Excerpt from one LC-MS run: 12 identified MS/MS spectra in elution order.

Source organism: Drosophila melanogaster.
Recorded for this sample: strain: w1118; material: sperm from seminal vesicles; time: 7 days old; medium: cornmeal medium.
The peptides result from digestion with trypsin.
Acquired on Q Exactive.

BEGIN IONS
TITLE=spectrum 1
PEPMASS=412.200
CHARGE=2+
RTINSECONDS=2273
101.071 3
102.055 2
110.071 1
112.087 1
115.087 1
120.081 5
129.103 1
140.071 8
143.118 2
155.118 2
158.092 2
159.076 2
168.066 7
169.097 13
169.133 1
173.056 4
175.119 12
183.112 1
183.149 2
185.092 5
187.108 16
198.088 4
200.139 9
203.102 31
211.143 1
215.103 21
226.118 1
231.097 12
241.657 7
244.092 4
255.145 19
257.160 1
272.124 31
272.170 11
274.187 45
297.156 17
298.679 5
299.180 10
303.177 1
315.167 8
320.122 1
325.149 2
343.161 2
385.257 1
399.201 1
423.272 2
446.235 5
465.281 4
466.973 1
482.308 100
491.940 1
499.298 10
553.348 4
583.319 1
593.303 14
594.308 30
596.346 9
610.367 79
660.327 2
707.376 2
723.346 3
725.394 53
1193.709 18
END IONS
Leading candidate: TEFGDVR (95%)
Interpreted peaks:
  102.055 immonium E
  112.087 immonium R-NH3
  120.081 immonium F
  158.092 y1-NH3+
  175.119 y1+
  203.102 a2+
  231.097 b2+
  257.160 y2-NH3+
  274.187 y2+
  297.156 y5++
  320.122 internal FGD
  446.235 y4+
  593.303 y5+
Further peaks fit a co-eluting peptide: VDGAPLPR, charge 2, m/z 412.73; its peaks: b2+ 215.103, b3+ 272.124, y2+ 272.170, b4+ 343.161, y3+ 385.257, y4+ 482.308, y5+ 553.348, y6+ 610.367, y7+ 725.394

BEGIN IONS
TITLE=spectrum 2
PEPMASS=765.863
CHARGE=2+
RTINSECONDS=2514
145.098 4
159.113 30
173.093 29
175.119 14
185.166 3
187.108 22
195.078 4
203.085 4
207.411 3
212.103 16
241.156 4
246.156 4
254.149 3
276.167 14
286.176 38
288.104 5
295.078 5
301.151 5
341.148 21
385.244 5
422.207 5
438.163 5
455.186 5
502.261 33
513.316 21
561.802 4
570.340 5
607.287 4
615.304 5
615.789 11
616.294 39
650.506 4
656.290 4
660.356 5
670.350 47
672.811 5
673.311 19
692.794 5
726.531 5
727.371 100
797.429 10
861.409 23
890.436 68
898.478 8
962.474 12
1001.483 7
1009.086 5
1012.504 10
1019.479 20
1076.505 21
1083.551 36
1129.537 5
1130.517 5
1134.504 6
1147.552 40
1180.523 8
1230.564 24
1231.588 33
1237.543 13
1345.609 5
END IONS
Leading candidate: SVNPNEYGPAPETR (99%)
Interpreted peaks:
  159.113 a2+
  175.119 y1+
  187.108 b2+
  212.103 internal NP
  276.167 y2+
  301.151 b3+
  341.148 internal PNE
  455.186 internal NPNE
  502.261 y4+
  615.789 y11++
  670.350 y6+
  672.811 y12++
  727.371 y7+
  890.436 y8+
  1019.479 y9+
  1230.564 y11+
  1237.543 b12-H2O+

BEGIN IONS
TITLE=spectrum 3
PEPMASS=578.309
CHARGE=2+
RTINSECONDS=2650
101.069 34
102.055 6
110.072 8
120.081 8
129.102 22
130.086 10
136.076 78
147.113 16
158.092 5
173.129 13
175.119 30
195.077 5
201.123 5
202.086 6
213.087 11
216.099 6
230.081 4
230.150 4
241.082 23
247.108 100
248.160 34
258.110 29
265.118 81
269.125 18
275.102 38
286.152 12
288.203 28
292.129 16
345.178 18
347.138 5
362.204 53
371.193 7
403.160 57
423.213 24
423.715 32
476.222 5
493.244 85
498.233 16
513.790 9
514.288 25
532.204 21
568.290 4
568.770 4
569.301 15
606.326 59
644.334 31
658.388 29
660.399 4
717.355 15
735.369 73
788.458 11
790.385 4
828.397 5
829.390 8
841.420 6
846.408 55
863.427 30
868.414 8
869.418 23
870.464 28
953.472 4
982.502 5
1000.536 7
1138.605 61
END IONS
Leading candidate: ERPDLQELR (90%)
Interpreted peaks:
  102.055 a1+
  158.092 y1-NH3+
  175.119 y1+
  269.125 b2-NH3+
  286.152 b2+
  288.203 y2+
  498.233 b4+
  513.790 y8++
  569.301 p-H2O++
  658.388 y5+
  868.414 b7+
  870.464 y7+

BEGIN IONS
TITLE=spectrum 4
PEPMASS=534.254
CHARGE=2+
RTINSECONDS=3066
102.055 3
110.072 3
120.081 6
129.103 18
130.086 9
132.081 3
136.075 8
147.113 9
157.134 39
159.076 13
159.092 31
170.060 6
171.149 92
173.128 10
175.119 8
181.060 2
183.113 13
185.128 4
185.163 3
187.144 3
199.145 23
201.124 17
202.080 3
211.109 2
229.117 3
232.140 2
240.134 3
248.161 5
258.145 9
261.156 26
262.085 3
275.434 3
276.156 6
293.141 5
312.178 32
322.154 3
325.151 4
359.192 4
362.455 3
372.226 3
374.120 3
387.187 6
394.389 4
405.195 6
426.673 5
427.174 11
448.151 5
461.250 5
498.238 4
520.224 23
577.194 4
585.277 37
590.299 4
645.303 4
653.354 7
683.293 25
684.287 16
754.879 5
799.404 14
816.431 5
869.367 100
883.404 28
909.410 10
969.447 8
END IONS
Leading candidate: VVWYDEEK (99%)
Interpreted peaks:
  102.055 immonium E
  129.103 y1-H2O+
  130.086 y1-NH3+
  136.075 immonium Y
  147.113 y1+
  159.092 immonium W
  171.149 a2+
  199.145 b2+
  258.145 y2-H2O+
  276.156 y2+
  374.120 internal DEE
  387.187 y3-H2O+
  405.195 y3+
  426.673 y6-NH3++
  520.224 y4+
  645.303 b5-H2O+
  683.293 y5+
  869.367 y6+

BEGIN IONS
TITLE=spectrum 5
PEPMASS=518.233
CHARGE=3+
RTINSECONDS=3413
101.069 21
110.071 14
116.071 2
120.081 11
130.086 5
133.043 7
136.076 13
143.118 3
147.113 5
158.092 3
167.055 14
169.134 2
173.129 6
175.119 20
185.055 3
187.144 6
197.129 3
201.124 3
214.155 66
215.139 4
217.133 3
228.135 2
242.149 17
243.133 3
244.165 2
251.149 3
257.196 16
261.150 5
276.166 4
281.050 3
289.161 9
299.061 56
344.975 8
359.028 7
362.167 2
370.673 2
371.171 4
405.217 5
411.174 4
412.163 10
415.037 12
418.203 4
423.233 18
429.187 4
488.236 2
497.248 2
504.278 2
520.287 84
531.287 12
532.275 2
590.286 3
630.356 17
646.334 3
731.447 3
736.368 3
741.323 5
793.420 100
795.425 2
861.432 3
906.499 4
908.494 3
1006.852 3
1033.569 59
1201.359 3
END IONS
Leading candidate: QYHITDC[Carbamidomethyl]DPFTR (90%)
Interpreted peaks:
  101.069 a1+
  110.071 immonium H
  120.081 immonium F
  133.043 immonium C(cam)
  136.076 immonium Y
  158.092 y1-NH3+
  175.119 y1+
  276.166 y2+
  370.673 b6-H2O++
  411.174 b3-H2O+
  412.163 b3-NH3+
  423.233 y3+
  429.187 b3+
  520.287 y4+
  741.323 b6-NH3+

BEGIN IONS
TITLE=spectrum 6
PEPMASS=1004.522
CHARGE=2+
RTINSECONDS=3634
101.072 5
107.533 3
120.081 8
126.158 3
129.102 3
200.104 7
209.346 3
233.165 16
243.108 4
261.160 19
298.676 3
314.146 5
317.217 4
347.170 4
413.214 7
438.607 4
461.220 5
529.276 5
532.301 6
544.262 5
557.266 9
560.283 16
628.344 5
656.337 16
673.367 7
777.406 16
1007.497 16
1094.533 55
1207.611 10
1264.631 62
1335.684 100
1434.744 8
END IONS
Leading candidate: IFAQNVAGLSTESSASQAVK (99%)
Interpreted peaks:
  101.072 immonium Q
  120.081 immonium F
  129.102 y1-H2O+
  200.104 internal AQ
  233.165 a2+
  243.108 internal QN
  261.160 b2+
  314.146 internal AQN
  317.217 y3+
  347.170 internal FAQ
  413.214 internal AQNV
  532.301 y5+
  557.266 b5-NH3+
  656.337 b6-NH3+
  673.367 b6+
  777.406 y8+
  1007.497 y10+
  1094.533 y11+
  1207.611 y12+
  1264.631 y13+
  1335.684 y14+
  1434.744 y15+

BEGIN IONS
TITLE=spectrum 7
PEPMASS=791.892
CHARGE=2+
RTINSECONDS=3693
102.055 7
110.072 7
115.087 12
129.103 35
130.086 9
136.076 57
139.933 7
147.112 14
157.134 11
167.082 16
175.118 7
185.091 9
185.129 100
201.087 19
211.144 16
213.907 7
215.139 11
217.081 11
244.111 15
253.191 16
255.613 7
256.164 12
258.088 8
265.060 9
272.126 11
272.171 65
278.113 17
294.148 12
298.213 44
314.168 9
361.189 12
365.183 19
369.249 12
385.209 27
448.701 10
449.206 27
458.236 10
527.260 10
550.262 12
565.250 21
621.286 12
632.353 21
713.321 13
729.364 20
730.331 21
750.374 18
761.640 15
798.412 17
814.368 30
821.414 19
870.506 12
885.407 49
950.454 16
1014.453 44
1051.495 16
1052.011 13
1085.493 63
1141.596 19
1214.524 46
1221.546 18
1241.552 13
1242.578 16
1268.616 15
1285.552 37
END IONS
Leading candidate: LALAEAEATYNAAM[Oxidation]K (99%)
Interpreted peaks:
  102.055 immonium E
  129.103 y1-H2O+
  130.086 y1-NH3+
  136.076 immonium Y
  147.112 y1+
  157.134 a2+
  185.129 b2+
  201.087 internal AE
  256.164 internal ALA
  278.113 internal YN
  294.148 y2+
  298.213 b3+
  314.168 internal LAE
  365.183 y3+
  369.249 b4+
  385.209 internal ALAE
  550.262 y5+
  713.321 y6+
  750.374 y7-CH4SO+
  814.368 y7+
  821.414 y8-CH4SO+
  885.407 y8+
  950.454 y9-CH4SO+
  1014.453 y9+
  1085.493 y10+
  1214.524 y11+
  1285.552 y12+

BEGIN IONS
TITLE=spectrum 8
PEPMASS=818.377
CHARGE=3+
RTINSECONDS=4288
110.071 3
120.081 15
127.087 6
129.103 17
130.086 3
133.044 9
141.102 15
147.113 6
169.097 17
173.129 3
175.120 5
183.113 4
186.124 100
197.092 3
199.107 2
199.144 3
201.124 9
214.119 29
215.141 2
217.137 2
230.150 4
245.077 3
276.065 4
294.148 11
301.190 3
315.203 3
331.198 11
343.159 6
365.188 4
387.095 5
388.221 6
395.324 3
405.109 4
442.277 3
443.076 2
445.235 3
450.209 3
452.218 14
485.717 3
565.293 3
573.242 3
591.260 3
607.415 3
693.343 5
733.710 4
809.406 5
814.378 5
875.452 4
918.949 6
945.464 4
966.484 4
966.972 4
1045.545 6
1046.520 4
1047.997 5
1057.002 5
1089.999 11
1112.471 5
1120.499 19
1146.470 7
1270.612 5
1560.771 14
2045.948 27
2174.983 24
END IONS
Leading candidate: NVEDC[Carbamidomethyl]FQLLEEHM[Oxidation]VQISAM[Oxidation]K (90%)
Interpreted peaks:
  110.071 immonium H
  120.081 immonium F
  129.103 y1-H2O+
  130.086 y1-NH3+
  133.044 immonium C(cam)
  147.113 y1+
  173.129 internal IS-CO
  183.113 internal IS-H2O
  186.124 a2+
  197.092 b2-NH3+
  201.124 internal IS
  214.119 b2+
  230.150 y2-CH4SO+
  245.077 internal ED
  276.065 internal DC[Carbamidomethyl]
  294.148 y2+
  343.159 b3+
  365.188 y3+
  387.095 internal EDC[Carbamidomethyl]-H2O
  388.221 y4-CH4SO+
  405.109 internal EDC[Carbamidomethyl]
  452.218 y4+
  565.293 y5+
  1120.499 y18++
  1270.612 y11-CH4SO+
  1560.771 y13+

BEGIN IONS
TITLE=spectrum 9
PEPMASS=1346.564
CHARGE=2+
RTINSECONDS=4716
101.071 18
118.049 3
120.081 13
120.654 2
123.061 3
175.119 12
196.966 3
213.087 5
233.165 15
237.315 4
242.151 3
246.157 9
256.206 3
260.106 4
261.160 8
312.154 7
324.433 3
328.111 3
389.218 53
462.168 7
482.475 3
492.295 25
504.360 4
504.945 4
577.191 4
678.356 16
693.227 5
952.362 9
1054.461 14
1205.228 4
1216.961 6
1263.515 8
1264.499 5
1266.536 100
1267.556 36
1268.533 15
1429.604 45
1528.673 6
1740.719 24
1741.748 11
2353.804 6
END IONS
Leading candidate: FLQMSDDDPDVYPDTC[Carbamidomethyl]DADFVAR (99%)
Interpreted peaks:
  101.071 immonium Q
  120.081 immonium F
  175.119 y1+
  213.087 internal DP
  233.165 a2+
  242.151 internal LQ
  246.157 y2+
  260.106 internal QM
  261.160 b2+
  312.154 internal PDV
  328.111 internal DDP
  389.218 b3+
  462.168 internal QMSD
  492.295 y4+
  678.356 y6+
  952.362 b8+
  1054.461 y9+
  1263.515 b11+
  1264.499 y22-NH3++
  1266.536 y11+
  1429.604 y12+
  1528.673 y13+

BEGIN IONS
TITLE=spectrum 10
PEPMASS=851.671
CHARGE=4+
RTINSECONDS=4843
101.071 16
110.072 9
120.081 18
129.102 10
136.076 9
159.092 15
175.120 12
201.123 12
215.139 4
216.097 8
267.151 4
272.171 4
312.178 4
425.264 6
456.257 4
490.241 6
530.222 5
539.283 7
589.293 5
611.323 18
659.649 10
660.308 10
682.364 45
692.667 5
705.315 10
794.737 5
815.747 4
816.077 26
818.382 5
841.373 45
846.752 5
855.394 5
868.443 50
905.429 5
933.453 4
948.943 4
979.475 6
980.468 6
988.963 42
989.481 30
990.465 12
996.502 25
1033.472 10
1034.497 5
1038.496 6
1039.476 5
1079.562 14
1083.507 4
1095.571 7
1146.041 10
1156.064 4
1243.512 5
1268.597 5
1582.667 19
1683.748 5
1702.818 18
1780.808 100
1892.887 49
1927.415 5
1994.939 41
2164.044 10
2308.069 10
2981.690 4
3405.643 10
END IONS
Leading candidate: EREDWFQDHPNQVVLTVSQVQWAADIHR (99%)
Interpreted peaks:
  101.071 immonium Q
  110.072 immonium H
  120.081 immonium F
  159.092 immonium W
  175.120 y1+
  201.123 internal TV
  215.139 internal LT
  216.097 internal SQ
  312.178 y2+
  425.264 y3+
  490.241 y8-NH3++
  530.222 b4+
  539.283 y9-H2O++
  611.323 y5+
  682.364 y6+
  841.373 b13++
  868.443 y7+
  979.475 y8-NH3+
  988.963 b16-H2O++
  996.502 y8+
  1038.496 b17-H2O++
  1095.571 y9+
  1146.041 b19-H2O++
  1243.512 b9+
  1582.667 b12+
  1780.808 b14+
  1994.939 b16+

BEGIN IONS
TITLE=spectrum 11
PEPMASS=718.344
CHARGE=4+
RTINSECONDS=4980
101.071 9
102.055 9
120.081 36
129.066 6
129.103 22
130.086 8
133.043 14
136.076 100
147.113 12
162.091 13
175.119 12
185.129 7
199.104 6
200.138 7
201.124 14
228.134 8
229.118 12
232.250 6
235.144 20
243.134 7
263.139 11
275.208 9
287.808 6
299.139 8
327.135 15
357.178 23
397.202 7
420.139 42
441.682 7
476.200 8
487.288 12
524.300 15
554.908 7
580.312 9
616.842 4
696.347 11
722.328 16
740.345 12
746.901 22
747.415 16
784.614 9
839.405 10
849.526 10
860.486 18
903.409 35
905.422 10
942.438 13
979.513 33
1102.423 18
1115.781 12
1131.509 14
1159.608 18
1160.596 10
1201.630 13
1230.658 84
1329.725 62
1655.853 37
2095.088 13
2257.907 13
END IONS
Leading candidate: EC[Carbamidomethyl]LHSIC[Carbamidomethyl]SDIYYVAGEINSAEALKK (90%)
Interpreted peaks:
  101.071 internal AG-CO
  102.055 a1+
  129.066 internal AG
  129.103 y1-H2O+
  130.086 y1-NH3+
  133.043 immonium C(cam)
  136.076 immonium Y
  147.113 y1+
  185.129 internal AL
  200.138 internal IN-CO
  201.124 internal SI
  228.134 internal IN
  229.118 internal DI
  235.144 internal YV-CO
  243.134 internal EI
  263.139 internal YV
  275.208 y2+
  299.139 internal YY-CO
  327.135 internal YY
  357.178 internal EIN
  441.682 b7-H2O++
  487.288 y9++
  580.312 y11++
  722.328 b6-H2O+
  740.345 b6+
  746.901 y14++
  860.486 y8+
  1102.423 b9+
  1230.658 y12+
  1329.725 y13+
  1655.853 y15+

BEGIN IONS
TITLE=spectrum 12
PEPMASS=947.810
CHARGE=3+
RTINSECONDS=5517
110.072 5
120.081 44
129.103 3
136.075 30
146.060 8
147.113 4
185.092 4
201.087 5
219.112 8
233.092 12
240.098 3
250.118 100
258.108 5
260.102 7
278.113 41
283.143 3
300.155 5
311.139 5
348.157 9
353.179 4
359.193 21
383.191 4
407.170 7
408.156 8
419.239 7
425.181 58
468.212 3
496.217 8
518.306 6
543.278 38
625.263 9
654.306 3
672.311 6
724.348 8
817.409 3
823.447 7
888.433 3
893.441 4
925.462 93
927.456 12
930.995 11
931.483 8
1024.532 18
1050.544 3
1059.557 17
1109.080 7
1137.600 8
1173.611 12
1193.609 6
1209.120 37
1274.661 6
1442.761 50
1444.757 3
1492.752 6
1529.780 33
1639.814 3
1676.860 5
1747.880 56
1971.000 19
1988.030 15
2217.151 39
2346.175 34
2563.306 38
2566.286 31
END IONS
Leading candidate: NYFAEVEQIAFSPAHLVPGVEPSPDK (99%)
Interpreted peaks:
  110.072 immonium H
  120.081 immonium F
  129.103 y1-H2O+
  136.075 immonium Y
  147.113 y1+
  185.092 internal SP
  201.087 internal AE
  219.112 internal FA
  240.098 internal EQ-H2O
  250.118 a2+
  258.108 internal EQ
  260.102 b2-H2O+
  278.113 b2+
  283.143 internal YF-CO
  300.155 internal AEV
  311.139 internal YF
  348.157 internal FAE
  359.193 y3+
  383.191 internal PGVE
  407.170 b3-H2O+
  408.156 b3-NH3+
  419.239 internal PAHL
  425.181 b3+
  496.217 b4+
  518.306 internal PAHLV
  543.278 y5+
  625.263 b5+
  654.306 y6-H2O+
  672.311 y6+
  925.462 y9+
  930.995 y18++
  1024.532 y10+
  1050.544 y20-H2O++
  1059.557 y20++
  1109.080 y21++
  1137.600 y11+
  1173.611 y22++
  1209.120 y23++
  1274.661 y12+
  1442.761 y14+
  1529.780 y15+
  1676.860 y16+
  1747.880 y17+
  2217.151 y21+
  2346.175 y22+